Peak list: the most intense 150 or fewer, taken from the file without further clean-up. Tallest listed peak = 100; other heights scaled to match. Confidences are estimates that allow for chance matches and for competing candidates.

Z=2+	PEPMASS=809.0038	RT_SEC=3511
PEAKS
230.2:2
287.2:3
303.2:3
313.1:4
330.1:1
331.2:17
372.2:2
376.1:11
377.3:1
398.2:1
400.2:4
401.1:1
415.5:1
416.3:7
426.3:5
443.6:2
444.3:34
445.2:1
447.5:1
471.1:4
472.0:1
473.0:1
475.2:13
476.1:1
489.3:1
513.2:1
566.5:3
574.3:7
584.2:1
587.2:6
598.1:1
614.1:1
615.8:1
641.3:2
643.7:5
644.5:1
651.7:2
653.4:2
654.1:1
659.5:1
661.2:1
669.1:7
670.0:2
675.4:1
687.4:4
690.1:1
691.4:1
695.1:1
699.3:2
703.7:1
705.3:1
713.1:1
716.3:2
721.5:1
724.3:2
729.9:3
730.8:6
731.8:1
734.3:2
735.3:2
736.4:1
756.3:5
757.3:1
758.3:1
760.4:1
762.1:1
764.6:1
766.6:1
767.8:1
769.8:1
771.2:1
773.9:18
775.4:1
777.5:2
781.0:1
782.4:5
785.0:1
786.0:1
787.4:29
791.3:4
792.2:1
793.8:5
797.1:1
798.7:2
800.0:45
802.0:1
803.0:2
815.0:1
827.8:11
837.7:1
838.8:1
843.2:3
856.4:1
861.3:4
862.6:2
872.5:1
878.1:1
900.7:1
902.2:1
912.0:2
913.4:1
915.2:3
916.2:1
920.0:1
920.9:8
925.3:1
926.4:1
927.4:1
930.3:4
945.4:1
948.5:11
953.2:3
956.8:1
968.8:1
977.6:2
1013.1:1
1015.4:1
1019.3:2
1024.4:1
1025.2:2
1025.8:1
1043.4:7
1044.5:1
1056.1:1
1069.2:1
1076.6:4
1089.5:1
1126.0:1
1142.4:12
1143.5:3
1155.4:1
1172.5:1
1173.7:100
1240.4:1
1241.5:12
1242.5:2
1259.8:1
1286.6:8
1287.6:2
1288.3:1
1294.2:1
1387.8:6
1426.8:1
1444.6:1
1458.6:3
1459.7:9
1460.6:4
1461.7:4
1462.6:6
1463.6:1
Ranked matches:
  [TMT6plex]-TLPGASSSLVVK[TMT6plex]	almost certain, 99%
PTMs: a TMT 6/10/11-plex tag on the N-terminus and a TMT 6/10/11-plex tag on K12
Mass error: +1.0 ppm
Bond coverage: 8 of 11
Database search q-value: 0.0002
Source protein: CUGBP Elav-like family member 3 (Celf3, Q8CIN6)
Position in protein: 159-170
Species: Mus musculus
Measured neutral mass: 1615.993 Da
Order not shown by the fragments: G4-A5
Ion assignments: y1 376.1 | y2 475.2 | y3 574.3 | y4 687.4 | y7 948.5 | y9 1076.6 | y10 1173.7 | y10^2 587.2 | y11 1286.6 | y11^2 643.7 | b1 331.2 | b2 444.3 | b9 1043.4 | b10 1142.4 | b11 1241.5 | b2-H2O 426.3 | a1 303.2 | a2 416.3 | precursor-H2O^2 800.0 | y1 iso1 377.3 | b2 iso1 445.2 | y2 iso1 476.1 | b9 iso1 1044.5 | b10 iso1 1143.5 | b11 iso1 1242.5 | y11 iso1 1287.6

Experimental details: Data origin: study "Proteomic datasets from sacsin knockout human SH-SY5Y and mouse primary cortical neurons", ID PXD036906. The sample originates from Mus musculus. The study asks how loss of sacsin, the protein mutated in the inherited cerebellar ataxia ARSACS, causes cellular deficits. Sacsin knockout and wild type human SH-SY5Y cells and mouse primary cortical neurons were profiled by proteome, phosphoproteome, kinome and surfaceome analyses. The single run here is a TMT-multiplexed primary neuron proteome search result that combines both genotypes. Digest: trypsin. Precursors were fragmented using CID. The fragment scans are low resolution (about ±0.5 m/z).